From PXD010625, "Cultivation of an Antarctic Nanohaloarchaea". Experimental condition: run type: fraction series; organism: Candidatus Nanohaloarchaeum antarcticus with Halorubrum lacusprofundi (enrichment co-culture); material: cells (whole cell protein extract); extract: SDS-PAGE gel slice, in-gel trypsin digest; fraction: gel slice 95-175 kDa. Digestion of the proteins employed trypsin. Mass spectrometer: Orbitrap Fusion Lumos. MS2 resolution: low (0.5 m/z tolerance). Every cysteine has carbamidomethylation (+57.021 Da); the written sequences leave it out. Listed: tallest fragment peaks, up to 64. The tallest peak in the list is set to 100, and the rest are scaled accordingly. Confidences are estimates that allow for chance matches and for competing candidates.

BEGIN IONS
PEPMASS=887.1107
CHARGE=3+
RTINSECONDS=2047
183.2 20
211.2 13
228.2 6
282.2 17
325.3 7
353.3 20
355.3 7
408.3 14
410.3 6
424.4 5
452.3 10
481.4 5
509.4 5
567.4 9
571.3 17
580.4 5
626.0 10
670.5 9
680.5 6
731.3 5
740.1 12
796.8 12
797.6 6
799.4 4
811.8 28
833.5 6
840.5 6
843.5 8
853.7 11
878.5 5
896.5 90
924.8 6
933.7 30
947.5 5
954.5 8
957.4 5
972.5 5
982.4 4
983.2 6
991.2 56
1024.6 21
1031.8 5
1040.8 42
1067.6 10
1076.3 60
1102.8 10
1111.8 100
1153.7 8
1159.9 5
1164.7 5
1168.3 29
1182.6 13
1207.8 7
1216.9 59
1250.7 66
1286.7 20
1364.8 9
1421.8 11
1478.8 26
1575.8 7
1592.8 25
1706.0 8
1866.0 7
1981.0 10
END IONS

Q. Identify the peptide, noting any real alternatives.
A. GAVPLAAVDCLNGGNPEKPEVYGGFK
ID confidence: very strong

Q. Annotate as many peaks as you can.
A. 228.2 = b3+; 325.3 = b4+; 408.3 = y4+; 410.3 = a5+; 481.4 = a6+; 509.4 = b6+; 571.3 = y5+; 580.4 = b7+; 626.0 = y11++; 670.5 = y6+; 740.1 = y14++; 796.8 = y15++; 799.4 = y7+; 811.8 = y23+++; 853.7 = y16++; 878.5 = y8-H2O+; 896.5 = y8+; 933.7 = y17++; 954.5 = b10+; 991.2 = y18++; 1024.6 = y9+; 1040.8 = y19++; 1067.6 = b11+; 1076.3 = y20++; 1102.8 = y21-H2O++; 1111.8 = y21++; 1153.7 = y10+; 1164.7 = b12-NH3+; 1168.3 = y22++; 1207.8 = y23-H2O++; 1216.9 = y23++; 1250.7 = y11+; 1364.8 = y12+; 1421.8 = y13+; 1478.8 = y14+; 1575.8 = y15-NH3+; 1592.8 = y15+; 1706.0 = y16+; 1866.0 = y17+; 1981.0 = y18+

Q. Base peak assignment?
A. You are looking at y21++ at m/z 1111.8, which corresponds to the last 21 residues (AAVDCLNGGNPEKPEVYGGFK), charge 2+.

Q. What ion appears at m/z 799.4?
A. m/z 799.4 corresponds to y7+, i.e. the last 7 residues (EVYGGFK), charge 1+.

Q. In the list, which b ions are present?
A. b3, b4, b6, b7, b10 and b11.